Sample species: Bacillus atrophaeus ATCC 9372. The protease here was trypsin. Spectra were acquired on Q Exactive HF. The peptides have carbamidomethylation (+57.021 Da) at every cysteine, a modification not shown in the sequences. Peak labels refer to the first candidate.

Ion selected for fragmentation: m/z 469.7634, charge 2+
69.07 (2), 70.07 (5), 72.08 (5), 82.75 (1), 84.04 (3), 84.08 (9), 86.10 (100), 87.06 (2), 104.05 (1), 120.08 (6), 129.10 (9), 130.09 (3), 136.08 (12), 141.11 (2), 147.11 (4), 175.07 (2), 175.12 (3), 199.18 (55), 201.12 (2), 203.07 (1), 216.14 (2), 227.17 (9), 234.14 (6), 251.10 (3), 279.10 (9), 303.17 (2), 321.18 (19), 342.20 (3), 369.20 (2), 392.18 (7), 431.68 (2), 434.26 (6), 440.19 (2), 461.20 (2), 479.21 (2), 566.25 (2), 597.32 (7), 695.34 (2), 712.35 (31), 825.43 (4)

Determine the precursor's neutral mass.
Mass (neutral) 937.512 Da, computed as (m/z − 1.00728) × 2.

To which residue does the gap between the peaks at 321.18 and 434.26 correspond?
The distance between the peaks is 113.08, which fits the residue mass of leucine or isoleucine (L/I), 113.08.

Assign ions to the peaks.
| m/z | ion |
|---|---|
| 147.11 | y1 +K |
| 234.14 | y2 +S |
| 321.18 | y3 +S |
| 434.26 | y4 +I |
| 597.32 | y5 +Y |
| 712.35 | y6 +D |
| 825.43 | y7 +I |
| 227.17 | b2 +LI |
| 342.20 | b3 +D |
| 129.10 | y1-H2O |
| 130.09 | y1-NH3 |
| 216.14 | y2-H2O |
| 303.17 | y3-H2O |
| 199.18 | a2 |
| 175.07 | int SS |
| 201.12 | int IS |
| 251.10 | int DY-CO |
| 279.10 | int DY |
| 392.18 | int IDY |
| 479.21 | int DYIS |
| 84.08 | Imm-K-NH3 |
| 86.10 | Imm-L/I |
| 136.08 | Imm-Y |

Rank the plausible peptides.
LIDYISSK (99%)

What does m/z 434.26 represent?
m/z 434.26: y4, the last 4 residues (ISSK), charge 1+.

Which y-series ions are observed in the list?
y1, y2, y3, y4, y5, y6 and y7.

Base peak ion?
The signal at m/z 86.10 corresponds to Imm-L/I, namely the immonium ion of leucine or isoleucine.

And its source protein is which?
endopeptidase La (BATR1942_05310, A0ABM5LW87), residues 167 to 174.